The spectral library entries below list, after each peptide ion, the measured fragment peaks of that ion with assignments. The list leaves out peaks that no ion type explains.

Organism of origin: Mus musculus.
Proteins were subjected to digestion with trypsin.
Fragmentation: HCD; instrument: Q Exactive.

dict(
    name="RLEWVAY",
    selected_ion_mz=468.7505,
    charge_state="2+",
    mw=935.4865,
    ions=[
    (72.081,0.735,"imm. V"),
    (84.045,0.109,"imm. E-H2O"),
    (86.097,0.443,"imm. L/I"),
    (102.055,0.073,"imm. E"),
    (112.087,0.052,"imm. R-NH3"),
    (136.075,0.705,"imm. Y"),
    (159.091,0.082,"imm. W"),
    (171.112,0.055,"internal-VA"),
    (182.081,1.000,"y1"),
    (253.117,0.231,"y2"),
    (270.192,0.061,"b2"),
    (399.234,0.268,"b3"),
    (557.319,0.135,"a4"),
    (585.312,0.528,"b4"),
    (656.386,0.565,"a5"),
    (684.381,0.394,"b5"),
    (727.423,0.254,"a6"),
    (755.419,0.212,"b6")
]
)
Posterior probability: 98%

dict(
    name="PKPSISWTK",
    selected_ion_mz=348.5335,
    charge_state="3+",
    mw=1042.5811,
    ions=[
    (74.060,0.088,"y1²⁺"),
    (84.081,0.604,"imm. K-NH3"),
    (86.097,1.000,"imm. L/I"),
    (129.102,0.715,"y1-H2O"),
    (130.086,0.216,"y1-NH3"),
    (147.112,0.344,"y1"),
    (157.097,0.101,"internal-PS-CO"),
    (159.091,0.230,"imm. W"),
    (185.091,0.124,"internal-PS"),
    (196.618,0.069,"b4-H2O²⁺"),
    (209.110,0.061,"y3-NH3²⁺"),
    (226.154,0.200,"b2"),
    (230.149,0.198,"y2-H2O"),
    (246.123,0.203,"internal-SW-CO"),
    (248.159,0.447,"y2"),
    (274.117,0.250,"internal-SW"),
    (313.187,0.060,"internal-KPS"),
    (434.239,0.224,"y3"),
    (503.258,0.069,"y4-H2O"),
    (521.270,0.565,"y4")
]
)
Posterior probability: 99%